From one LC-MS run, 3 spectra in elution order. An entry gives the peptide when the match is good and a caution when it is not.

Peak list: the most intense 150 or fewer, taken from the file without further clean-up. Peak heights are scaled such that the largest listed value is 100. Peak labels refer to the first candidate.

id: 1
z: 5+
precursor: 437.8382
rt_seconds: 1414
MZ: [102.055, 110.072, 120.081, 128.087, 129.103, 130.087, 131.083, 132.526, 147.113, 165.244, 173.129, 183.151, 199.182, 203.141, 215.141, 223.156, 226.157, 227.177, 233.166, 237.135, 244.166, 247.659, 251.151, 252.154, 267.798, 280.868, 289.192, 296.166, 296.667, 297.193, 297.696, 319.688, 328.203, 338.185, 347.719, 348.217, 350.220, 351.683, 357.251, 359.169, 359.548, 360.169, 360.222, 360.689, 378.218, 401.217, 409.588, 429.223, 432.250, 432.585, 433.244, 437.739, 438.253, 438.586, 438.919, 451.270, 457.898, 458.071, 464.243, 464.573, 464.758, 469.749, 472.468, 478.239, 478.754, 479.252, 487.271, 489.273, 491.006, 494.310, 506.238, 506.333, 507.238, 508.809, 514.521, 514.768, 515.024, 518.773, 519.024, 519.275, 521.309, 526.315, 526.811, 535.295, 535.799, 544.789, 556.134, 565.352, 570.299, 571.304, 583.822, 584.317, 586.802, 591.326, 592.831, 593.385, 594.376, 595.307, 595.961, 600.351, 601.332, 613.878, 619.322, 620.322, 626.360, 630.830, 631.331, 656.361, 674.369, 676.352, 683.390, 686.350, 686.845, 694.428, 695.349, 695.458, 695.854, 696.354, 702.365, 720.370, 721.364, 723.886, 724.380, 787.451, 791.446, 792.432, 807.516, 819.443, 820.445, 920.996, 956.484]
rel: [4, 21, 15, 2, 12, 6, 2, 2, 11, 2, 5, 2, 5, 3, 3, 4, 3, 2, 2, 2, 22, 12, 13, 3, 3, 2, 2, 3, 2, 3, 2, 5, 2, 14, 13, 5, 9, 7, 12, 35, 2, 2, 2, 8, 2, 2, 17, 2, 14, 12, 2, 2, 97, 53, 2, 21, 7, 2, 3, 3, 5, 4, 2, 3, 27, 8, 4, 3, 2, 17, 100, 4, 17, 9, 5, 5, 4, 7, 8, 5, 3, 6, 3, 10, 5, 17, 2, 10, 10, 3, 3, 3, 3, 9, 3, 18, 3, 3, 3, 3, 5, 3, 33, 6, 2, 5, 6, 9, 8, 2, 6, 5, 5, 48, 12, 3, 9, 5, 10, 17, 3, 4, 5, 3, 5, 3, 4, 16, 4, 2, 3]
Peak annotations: 147.11 [y1+ +K], 289.19 [y3+ +AA], 360.22 [y4+ +A], 489.27 [y5+ +E], 595.31 [y10++], 630.83 [y11++ +A], 695.35 [y12++ +E], 227.18 [b2+ +IL], 626.36 [b5+ +REN], 683.39 [b6+ +G], 129.10 [y1-H2O+], 130.09 [y1-NH3+], 586.80 [y10-NH3++], 686.35 [y12-H2O++], 686.85 [y12-NH3++], 494.31 [b4-H2O+], 247.66 [b4-H2O++], 656.36 [b11-H2O++], 199.18 [a2+], 102.06 [immonium E], 110.07 [immonium H], 631.33 [y11++ iso1], 695.85 [y12++ iso1], 696.35 [y12++ iso2]
What it could be:
* ILRENGIEAYK[Acetyl]VMHEAAAK - fairly high
Another precursor seems to contribute: RSDFITVHLPK, 3+, precursor 438.25. Ions: 244.17 [y2+], 357.25 [y3+], 359.17 [b3+], 506.24 [b4+], 593.39 [y5+], 619.32 [b5+], 694.43 [y6+], 720.37 [b6+], 807.52 [y7+], 819.44 [b7+]

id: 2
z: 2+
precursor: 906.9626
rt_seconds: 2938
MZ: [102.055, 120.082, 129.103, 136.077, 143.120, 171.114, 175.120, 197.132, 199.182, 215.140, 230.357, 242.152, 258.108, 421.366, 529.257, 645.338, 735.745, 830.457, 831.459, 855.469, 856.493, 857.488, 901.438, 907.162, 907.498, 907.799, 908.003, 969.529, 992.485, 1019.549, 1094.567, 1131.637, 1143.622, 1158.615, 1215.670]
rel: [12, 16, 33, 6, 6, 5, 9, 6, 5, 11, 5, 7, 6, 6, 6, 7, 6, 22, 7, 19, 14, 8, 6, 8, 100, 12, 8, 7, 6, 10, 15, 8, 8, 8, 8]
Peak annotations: no ion series assigned
What it could be: unidentified

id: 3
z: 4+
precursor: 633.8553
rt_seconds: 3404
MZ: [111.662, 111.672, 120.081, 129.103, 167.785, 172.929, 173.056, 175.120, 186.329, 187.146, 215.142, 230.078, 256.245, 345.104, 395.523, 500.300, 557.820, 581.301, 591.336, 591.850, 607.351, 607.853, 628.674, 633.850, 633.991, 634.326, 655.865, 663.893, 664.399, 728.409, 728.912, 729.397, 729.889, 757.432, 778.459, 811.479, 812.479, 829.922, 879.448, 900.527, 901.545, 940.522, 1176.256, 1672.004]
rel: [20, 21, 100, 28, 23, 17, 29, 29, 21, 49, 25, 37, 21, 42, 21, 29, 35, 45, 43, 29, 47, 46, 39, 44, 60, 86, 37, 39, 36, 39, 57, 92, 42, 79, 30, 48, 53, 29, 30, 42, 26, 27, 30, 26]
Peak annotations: no ion series assigned
What it could be: no confident match

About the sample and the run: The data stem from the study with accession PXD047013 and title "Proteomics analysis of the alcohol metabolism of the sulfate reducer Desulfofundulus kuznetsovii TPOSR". Material from Desulfofundulus sp. TPOSR was analysed. Sample details: strain: TPOSR (DSM 110707); genome: GCF_011393055.1; material: cells; treatment: lactate (20 mM) as electron donor; time: mid-exponential phase. The sample was digested using trypsin. Peptides were fragmented with HCD and the spectra were recorded on Orbitrap Exploris 480.